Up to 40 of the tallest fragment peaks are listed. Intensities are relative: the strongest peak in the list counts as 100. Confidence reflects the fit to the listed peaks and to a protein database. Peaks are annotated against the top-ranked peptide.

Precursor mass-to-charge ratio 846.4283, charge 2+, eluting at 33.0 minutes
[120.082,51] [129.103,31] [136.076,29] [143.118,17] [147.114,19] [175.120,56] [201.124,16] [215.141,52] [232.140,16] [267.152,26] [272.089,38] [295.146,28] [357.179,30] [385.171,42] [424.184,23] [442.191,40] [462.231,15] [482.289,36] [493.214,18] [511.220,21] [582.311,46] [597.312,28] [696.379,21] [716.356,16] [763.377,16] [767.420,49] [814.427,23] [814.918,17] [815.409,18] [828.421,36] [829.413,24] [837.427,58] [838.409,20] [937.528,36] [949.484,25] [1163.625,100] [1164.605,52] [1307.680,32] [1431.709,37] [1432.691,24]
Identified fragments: 175.120 = y_1, 232.140 = y_2, 272.089 = b_2, 357.179 = a_3, 385.171 = b_3, 424.184 = b_4-H2O, 442.191 = b_4, 482.289 = y_4, 511.220 = b_5-H2O, 582.311 = y_11++, 597.312 = y_5, 696.379 = y_6, 767.420 = y_7, 837.427 = precursor-H2O++, 937.528 = y_9, 1163.625 = y_11, 1307.680 = y_13
Ranked matches:
- [+27.9949]-QDLGSPEGIAVDHLGR - 0.90
Modifications: formylation on the N-terminus
Elemental formula: C71H114N22O26
Monoisotopic mass: 1690.8275 Da
Explained intensity: 53%
Bond coverage: 11 of 15
Organism: Homo sapiens
Observed mass: 1690.842 Da

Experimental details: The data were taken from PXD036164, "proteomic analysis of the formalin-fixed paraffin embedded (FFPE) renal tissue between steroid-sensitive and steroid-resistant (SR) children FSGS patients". Derived from Homo sapiens. Sample details: material: kidney biopsy, formalin-fixed paraffin-embedded; clinical group: focal segmental glomerulosclerosis (children). Protease used: trypsin. Spectra were acquired by HCD fragmentation; the instrument was Q Exactive HF.